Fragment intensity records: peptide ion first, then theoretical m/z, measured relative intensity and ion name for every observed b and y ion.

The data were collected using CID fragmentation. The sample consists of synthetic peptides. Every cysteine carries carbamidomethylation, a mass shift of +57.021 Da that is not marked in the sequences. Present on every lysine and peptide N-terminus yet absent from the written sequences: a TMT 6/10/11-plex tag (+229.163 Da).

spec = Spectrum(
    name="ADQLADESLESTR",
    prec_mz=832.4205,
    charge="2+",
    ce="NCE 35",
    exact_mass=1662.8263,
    peakList={276.167: (20, "y_2"), 301.207: (100, "b_1"), 346.682: (20, "y_6 2+"), 363.199: (220, "y_3"), 416.234: (920, "b_2"), 492.241: (30, "y_4"), 544.293: (270, "b_3"), 605.325: (50, "y_5"), 657.377: (240, "b_4"), 692.357: (400, "y_6"), 728.414: (240, "b_5"), 821.400: (780, "y_7"), 843.441: (1000, "b_6"), 936.427: (150, "y_8"), 972.484: (290, "b_7"), 1007.464: (280, "y_9"), 1059.516: (150, "b_8"), 1120.548: (150, "y_10"), 1172.600: (90, "b_9"), 1248.607: (570, "y_11"), 1301.642: (390, "b_10"), 1363.634: (190, "y_12"), 1388.674: (40, "b_11"), 1489.722: (50, "b_12")}
)

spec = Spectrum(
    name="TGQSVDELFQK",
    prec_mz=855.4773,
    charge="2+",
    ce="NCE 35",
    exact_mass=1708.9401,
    peakList={331.218: (90, "b_1"), 376.276: (260, "y_1"), 388.239: (70, "b_2"), 504.334: (200, "y_2"), 516.298: (190, "b_3"), 554.316: (10, "y_7 2+"), 603.330: (180, "b_4"), 651.403: (330, "y_3"), 690.372: (10, "y_10 2+"), 702.398: (140, "b_5"), 764.487: (290, "y_4"), 817.425: (1000, "b_6"), 893.529: (720, "y_5"), 946.468: (310, "b_7"), 1008.556: (250, "y_6"), 1059.552: (200, "b_8"), 1107.625: (120, "y_7"), 1194.657: (180, "y_8"), 1206.620: (210, "b_9"), 1322.715: (20, "y_9"), 1334.679: (140, "b_10"), 1379.737: (100, "y_10")}
)

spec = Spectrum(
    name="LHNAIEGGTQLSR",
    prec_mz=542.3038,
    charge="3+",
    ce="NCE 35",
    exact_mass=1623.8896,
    peakList={240.660: (20, "b_2 2+"), 262.151: (40, "y_2"), 297.682: (340, "b_3 2+"), 333.200: (1000, "b_4 2+"), 343.254: (10, "b_1"), 389.742: (410, "b_5 2+"), 424.217: (20, "y_8 2+"), 454.264: (640, "b_6 2+"), 480.313: (130, "b_2"), 482.774: (170, "b_7 2+"), 503.294: (50, "y_4"), 511.285: (40, "b_8 2+"), 561.809: (20, "b_9 2+"), 594.356: (20, "b_3"), 604.341: (40, "y_5"), 625.838: (50, "b_10 2+"), 661.363: (90, "y_6"), 665.393: (120, "b_4"), 718.384: (360, "y_7"), 725.896: (20, "b_12 2+"), 778.477: (40, "b_5"), 847.427: (420, "y_8"), 960.511: (90, "y_9")}
)

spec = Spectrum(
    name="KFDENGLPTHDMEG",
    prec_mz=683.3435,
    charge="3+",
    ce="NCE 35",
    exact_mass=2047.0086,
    peakList={425.265: (369, "b_3 2+"), 451.149: (158, "y_4"), 489.787: (105, "b_4 2+"), 546.808: (105, "b_5 2+"), 575.319: (526, "b_6 2+"), 588.208: (158, "y_5"), 600.253: (53, "y_11 2+"), 631.861: (1000, "b_7 2+"), 730.911: (632, "b_9 2+"), 786.309: (369, "y_7"), 799.441: (211, "b_10 2+"), 856.954: (316, "b_11 2+")}
)

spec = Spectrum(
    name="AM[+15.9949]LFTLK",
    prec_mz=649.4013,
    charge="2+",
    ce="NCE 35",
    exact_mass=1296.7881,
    peakList={301.207: (460, "b_1"), 376.276: (830, "y_1"), 448.243: (260, "b_2"), 489.360: (520, "y_2"), 499.301: (20, "y_6 2+"), 561.327: (340, "b_3"), 590.407: (850, "y_3"), 708.395: (320, "b_4"), 737.476: (1000, "y_4"), 809.443: (250, "b_5"), 850.560: (470, "y_5"), 922.527: (310, "b_6"), 997.595: (280, "y_6")}
)

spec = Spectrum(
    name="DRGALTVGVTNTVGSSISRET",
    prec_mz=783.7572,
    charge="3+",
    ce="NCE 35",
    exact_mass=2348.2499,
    peakList={345.197: (50, "b_1"), 371.724: (10, "b_5 2+"), 405.209: (30, "y_3"), 422.248: (30, "b_6 2+"), 471.782: (90, "b_7 2+"), 492.241: (120, "y_4"), 500.293: (290, "b_8 2+"), 501.298: (20, "b_2"), 549.827: (260, "b_9 2+"), 558.320: (10, "b_3"), 600.351: (280, "b_10 2+"), 605.325: (70, "y_5"), 626.312: (20, "y_12 2+"), 629.357: (20, "b_4"), 657.372: (470, "b_11 2+"), 675.847: (20, "y_13 2+"), 692.357: (190, "y_6"), 704.357: (10, "y_14 2+"), 707.896: (620, "b_12 2+"), 742.441: (50, "b_5"), 753.892: (30, "y_15 2+"), 757.430: (580, "b_13 2+"), 785.941: (20, "b_14 2+"), 829.457: (130, "b_15 2+"), 836.411: (1000, "y_8"), 843.489: (40, "b_6"), 872.973: (50, "b_16 2+"), 924.987: (10, "y_19 2+"), 929.515: (70, "b_17 2+"), 935.479: (400, "y_9"), 942.557: (80, "b_7"), 973.031: (50, "b_18 2+"), 999.578: (110, "b_8"), 1003.037: (40, "y_20 2+"), 1036.527: (170, "y_10"), 1051.082: (30, "b_19 2+"), 1098.647: (180, "b_9"), 1115.603: (50, "b_20 2+"), 1150.570: (150, "y_11"), 1199.695: (50, "b_10"), 1251.618: (140, "y_12"), 1313.737: (30, "b_11"), 1407.707: (40, "y_14"), 1414.785: (10, "b_12")}
)

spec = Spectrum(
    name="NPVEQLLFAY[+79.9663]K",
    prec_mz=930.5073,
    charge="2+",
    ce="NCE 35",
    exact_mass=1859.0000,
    peakList={344.213: (390, "b_1"), 376.276: (530, "y_1"), 441.266: (90, "b_2"), 475.751: (40, "y_5 2+"), 540.334: (220, "b_3"), 596.322: (20, "y_7 2+"), 619.305: (350, "y_2"), 669.377: (440, "b_4"), 690.343: (550, "y_3"), 710.378: (30, "y_9 2+"), 758.904: (110, "y_10 2+"), 797.435: (490, "b_5"), 837.411: (1000, "y_4"), 910.520: (870, "b_6"), 950.495: (560, "y_5"), 1023.604: (740, "b_7"), 1063.579: (280, "y_6"), 1170.672: (390, "b_8"), 1191.638: (60, "y_7"), 1241.709: (290, "b_9"), 1320.680: (90, "y_8"), 1419.749: (100, "y_9"), 1484.739: (220, "b_10"), 1516.801: (520, "y_10")}
)

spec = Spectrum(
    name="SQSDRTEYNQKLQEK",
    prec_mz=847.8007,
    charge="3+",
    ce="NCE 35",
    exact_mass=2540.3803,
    peakList={317.202: (41, "b_1"), 376.276: (367, "y_1"), 402.214: (20, "b_5 2+"), 445.261: (61, "b_2"), 452.738: (20, "b_6 2+"), 505.318: (204, "y_2"), 517.259: (102, "b_7 2+"), 532.293: (41, "b_3"), 552.363: (82, "y_5 2+"), 598.791: (20, "b_8 2+"), 616.392: (163, "y_6 2+"), 633.377: (245, "y_3"), 647.320: (1000, "b_4"), 655.812: (122, "b_9 2+"), 673.414: (163, "y_7 2+"), 719.842: (61, "b_10 2+"), 746.461: (347, "y_4"), 754.945: (265, "y_8 2+"), 803.421: (388, "b_5"), 819.467: (184, "y_9 2+"), 869.991: (306, "y_10 2+"), 898.471: (306, "b_11 2+"), 948.041: (898, "y_11 2+"), 955.013: (286, "b_12 2+"), 1005.555: (163, "y_12 2+"), 1019.042: (326, "b_13 2+"), 1033.511: (184, "b_7"), 1049.071: (122, "y_13 2+"), 1083.563: (633, "b_14 2+"), 1103.719: (122, "y_5"), 1113.100: (61, "y_14 2+"), 1196.574: (41, "b_8"), 1231.777: (61, "y_6"), 1310.617: (61, "b_9"), 1345.820: (41, "y_7"), 1438.676: (41, "b_10"), 1508.884: (41, "y_8"), 1738.974: (41, "y_10")}
)

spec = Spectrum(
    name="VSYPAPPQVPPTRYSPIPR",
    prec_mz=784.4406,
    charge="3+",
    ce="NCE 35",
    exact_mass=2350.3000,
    peakList={272.172: (30, "y_2"), 329.239: (90, "b_1"), 366.706: (20, "y_6 2+"), 416.271: (130, "b_2"), 444.756: (10, "y_7 2+"), 482.309: (20, "y_4"), 495.280: (10, "y_8 2+"), 543.806: (30, "y_9 2+"), 569.341: (30, "y_5"), 579.334: (180, "b_3"), 592.333: (130, "y_10 2+"), 641.867: (50, "y_11 2+"), 676.387: (130, "b_4"), 732.404: (120, "y_6"), 747.424: (430, "b_5"), 754.423: (130, "y_13 2+"), 802.949: (250, "y_14 2+"), 810.459: (40, "b_13 2+"), 838.468: (40, "y_15 2+"), 844.477: (30, "b_6"), 886.994: (1000, "y_16 2+"), 888.505: (180, "y_7"), 891.991: (30, "b_14 2+"), 935.507: (50, "b_15 2+"), 941.529: (20, "b_7"), 968.526: (220, "y_17 2+"), 984.033: (40, "b_16 2+"), 989.553: (30, "y_8"), 1012.042: (860, "y_18 2+"), 1040.575: (190, "b_17 2+"), 1069.588: (80, "b_8"), 1086.605: (20, "y_9"), 1089.101: (110, "b_18 2+"), 1168.656: (90, "b_9"), 1183.658: (50, "y_10"), 1265.709: (20, "b_10"), 1410.785: (60, "y_12"), 1507.838: (10, "y_13")}
)

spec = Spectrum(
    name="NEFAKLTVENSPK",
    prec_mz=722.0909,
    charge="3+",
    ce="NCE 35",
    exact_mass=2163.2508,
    peakList={344.213: (53, "b_1"), 376.276: (295, "y_1"), 473.328: (568, "y_2"), 502.285: (21, "y_7 2+"), 524.813: (179, "b_5 2+"), 558.827: (53, "y_8 2+"), 560.361: (200, "y_3"), 581.355: (347, "b_6 2+"), 620.324: (74, "b_3"), 631.879: (589, "b_7 2+"), 674.403: (284, "y_4"), 681.413: (442, "b_8 2+"), 691.361: (326, "b_4"), 737.456: (105, "y_9 2+"), 745.935: (589, "b_9 2+"), 772.974: (95, "y_10 2+"), 802.956: (811, "b_10 2+"), 803.446: (168, "y_5"), 846.472: (674, "b_11 2+"), 894.998: (74, "b_12 2+"), 902.514: (242, "y_6"), 911.030: (147, "y_12 2+"), 1003.562: (1000, "y_7"), 1048.619: (21, "b_5"), 1116.646: (74, "y_8"), 1161.703: (21, "b_6"), 1262.751: (11, "b_7"), 1361.819: (21, "b_8")}
)

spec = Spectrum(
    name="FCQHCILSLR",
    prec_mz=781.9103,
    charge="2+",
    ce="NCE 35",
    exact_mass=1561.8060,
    peakList={288.203: (32, "y_2"), 301.205: (43, "y_5 2+"), 375.235: (128, "y_3"), 377.239: (223, "b_1"), 449.750: (32, "y_7 2+"), 481.712: (734, "b_5 2+"), 488.319: (160, "y_4"), 513.779: (755, "y_8 2+"), 537.269: (532, "b_2"), 538.254: (755, "b_6 2+"), 593.795: (362, "y_9 2+"), 594.796: (245, "b_7 2+"), 601.403: (149, "y_5"), 638.312: (192, "b_8 2+"), 665.328: (553, "b_3"), 694.854: (298, "b_9 2+"), 761.434: (1000, "y_6"), 802.387: (500, "b_4"), 898.493: (521, "y_7"), 962.417: (266, "b_5"), 1026.551: (319, "y_8"), 1075.501: (287, "b_6"), 1186.582: (745, "y_9"), 1188.586: (415, "b_7"), 1275.618: (96, "b_8"), 1388.702: (192, "b_9")}
)

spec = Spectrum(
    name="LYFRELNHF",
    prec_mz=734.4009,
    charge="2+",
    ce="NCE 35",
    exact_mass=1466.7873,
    peakList={303.145: (60, "y_2"), 330.161: (20, "y_5 2+"), 343.254: (620, "b_1"), 405.247: (10, "b_4 2+"), 469.768: (30, "b_5 2+"), 506.318: (80, "b_2"), 526.311: (50, "b_6 2+"), 530.272: (30, "y_4"), 563.277: (120, "y_8 2+"), 583.332: (240, "b_7 2+"), 651.861: (970, "b_8 2+"), 653.386: (50, "b_3"), 659.315: (60, "y_5"), 809.487: (30, "b_4"), 815.416: (40, "y_6"), 938.530: (60, "b_5"), 962.484: (70, "y_7"), 1051.614: (60, "b_6"), 1125.548: (1000, "y_8"), 1165.657: (150, "b_7")}
)

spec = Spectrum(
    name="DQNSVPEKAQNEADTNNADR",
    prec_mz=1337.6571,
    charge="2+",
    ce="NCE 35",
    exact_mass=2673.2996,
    peakList={473.256: (70, "b_2"), 475.226: (40, "y_4"), 587.299: (160, "b_3"), 589.269: (100, "y_5"), 674.331: (360, "b_4"), 690.317: (900, "y_6"), 773.399: (620, "b_5"), 805.344: (50, "y_7"), 876.381: (150, "y_8"), 899.970: (90, "b_12 2+"), 902.935: (30, "y_14 2+"), 935.489: (40, "b_13 2+"), 951.461: (300, "y_15 2+"), 993.002: (210, "b_14 2+"), 999.494: (260, "b_7"), 1000.995: (60, "y_16 2+"), 1005.423: (70, "y_9"), 1043.526: (10, "b_15 2+"), 1044.511: (120, "y_17 2+"), 1100.548: (30, "b_16 2+"), 1101.533: (50, "y_18 2+"), 1119.466: (110, "y_10"), 1157.569: (1000, "b_17 2+"), 1165.562: (820, "y_19 2+"), 1193.088: (20, "b_18 2+"), 1247.525: (180, "y_11"), 1250.601: (780, "b_19 2+"), 1318.562: (130, "y_12"), 1356.752: (120, "b_8"), 1427.789: (140, "b_9"), 1555.848: (140, "b_10"), 1669.891: (30, "b_11"), 1675.820: (310, "y_13"), 1798.934: (140, "b_12"), 1804.862: (20, "y_14"), 1869.971: (50, "b_13"), 1901.915: (810, "y_15"), 1984.998: (930, "b_14")}
)

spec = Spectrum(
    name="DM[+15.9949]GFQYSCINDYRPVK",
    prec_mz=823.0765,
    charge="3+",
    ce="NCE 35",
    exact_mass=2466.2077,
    peakList={376.276: (143, "y_1"), 446.284: (1000, "y_5 2+"), 572.397: (214, "y_3"), 948.416: (71, "b_13 2+"), 988.499: (71, "y_14 2+"), 1062.016: (71, "y_15 2+"), 1576.661: (214, "b_11")}
)